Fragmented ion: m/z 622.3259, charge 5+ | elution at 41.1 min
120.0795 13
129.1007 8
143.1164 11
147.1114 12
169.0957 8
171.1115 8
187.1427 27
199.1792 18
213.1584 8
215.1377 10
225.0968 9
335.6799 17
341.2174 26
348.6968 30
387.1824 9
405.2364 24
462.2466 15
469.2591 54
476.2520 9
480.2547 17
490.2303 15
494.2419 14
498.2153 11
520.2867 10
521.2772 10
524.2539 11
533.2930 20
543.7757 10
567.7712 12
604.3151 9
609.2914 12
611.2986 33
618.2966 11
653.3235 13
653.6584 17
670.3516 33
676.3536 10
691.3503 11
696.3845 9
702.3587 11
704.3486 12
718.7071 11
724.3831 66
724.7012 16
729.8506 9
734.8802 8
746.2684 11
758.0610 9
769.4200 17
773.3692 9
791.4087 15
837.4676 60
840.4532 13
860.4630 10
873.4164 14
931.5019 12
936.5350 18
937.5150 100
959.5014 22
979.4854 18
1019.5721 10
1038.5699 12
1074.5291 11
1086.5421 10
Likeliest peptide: LLSHC(cam)LLVTLASH(cam)HPADFTPAVHASLDK
Certainty: 20%
Alternatives: LLSHC(cam)LLVTLASHH(cam)PADFTPAVHASLDK, 20%; something unlisted, 60%
Peak assignments (top candidate): 147.1114: y1 | 533.2930: y5 | 670.3516: y6 | 335.6799: y6^2 | 769.4200: y7 | 840.4532: y8 | 937.5150: y9 | 469.2591: y9^2 | 1038.5699: y10 | 734.8802: y14^2 | 979.4854: y18^2 | 653.3235: y18^3 | 1086.5421: y20^2 | 724.7012: y20^3 | 611.2986: b5 | 724.3831: b6 | 837.4676: b7 | 936.5350: b8 | 1019.5721: b9-H2O | 199.1792: a2 | 696.3845: a6 | 143.1164: int. AV-CO | 169.0957: int. PA | 171.1115: int. AV | 187.1427: int. TL-CO | 213.1584: int. LV | 215.1377: int. TL | 225.0968: int. SH | 498.2153: int. LSHC(cam) | 120.0795: imm. F | 653.6584: y18^3 13C

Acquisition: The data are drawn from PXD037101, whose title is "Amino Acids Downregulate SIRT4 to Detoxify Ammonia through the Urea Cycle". Sample from Mus musculus. The study asks how amino acids regulate ammonia removal and shows that SIRT4 removes lysine carbamylation from ornithine transcarbamylase (OTC K307) to inactivate it. These two runs are carbamyl-lysine-enriched peptide analyses of mouse liver, used to screen for carbamylated proteins. Sample details: material: liver; extract: carbamyl-lysine peptide immunoenrichment. Cleavage enzyme: trypsin. MS2 spectra: HCD, acquired on Orbitrap Fusion Lumos.